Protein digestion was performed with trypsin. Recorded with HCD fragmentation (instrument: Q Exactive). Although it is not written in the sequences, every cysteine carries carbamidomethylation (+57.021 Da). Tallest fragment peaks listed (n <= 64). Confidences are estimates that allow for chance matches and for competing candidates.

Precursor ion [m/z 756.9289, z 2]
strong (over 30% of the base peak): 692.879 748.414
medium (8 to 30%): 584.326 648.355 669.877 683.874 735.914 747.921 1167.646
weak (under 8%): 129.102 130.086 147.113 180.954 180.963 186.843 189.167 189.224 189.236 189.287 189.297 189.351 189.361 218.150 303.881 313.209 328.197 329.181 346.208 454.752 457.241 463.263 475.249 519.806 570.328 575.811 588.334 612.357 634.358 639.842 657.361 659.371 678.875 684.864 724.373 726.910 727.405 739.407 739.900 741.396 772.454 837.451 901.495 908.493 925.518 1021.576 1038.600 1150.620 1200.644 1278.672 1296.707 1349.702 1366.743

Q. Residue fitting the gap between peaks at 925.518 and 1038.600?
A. Gap of 113.082 observed, consistent with residue mass 113.084 for leucine or isoleucine (L/I).

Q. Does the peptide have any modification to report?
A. No modifications to list.

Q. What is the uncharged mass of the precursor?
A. That works out to 1511.843 Da: (m/z − 1.00728) × 2.

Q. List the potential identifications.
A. RRVAEELALEQAK (confidence 99%)

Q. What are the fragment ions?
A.
mz,ion
129.102,y1-H2O
130.086,y1-NH3
147.113,y1
218.150,y2
313.209,b2
328.197,y3-H2O
329.181,y3-NH3
346.208,y3
454.752,b8-NH3++
457.241,y4-H2O
463.263,b8++
475.249,y4
519.806,b9++
570.328,y5-H2O
575.811,b10-NH3++
584.326,b10++
588.334,y5
612.357,b5
639.842,b11-NH3++
648.355,b11++
659.371,y6
669.877,y12-H2O++
678.875,y12++
683.874,b12++
724.373,b6-NH3
741.396,b6
747.921,prec-H2O++
748.414,prec-NH3++
772.454,y7
837.451,b7-NH3
901.495,y8
908.493,b8-NH3
925.518,b8
1021.576,b9-NH3
1038.600,b9
1150.620,b10-NH3
1167.646,b10
1200.644,y11
1278.672,b11-NH3
1366.743,b12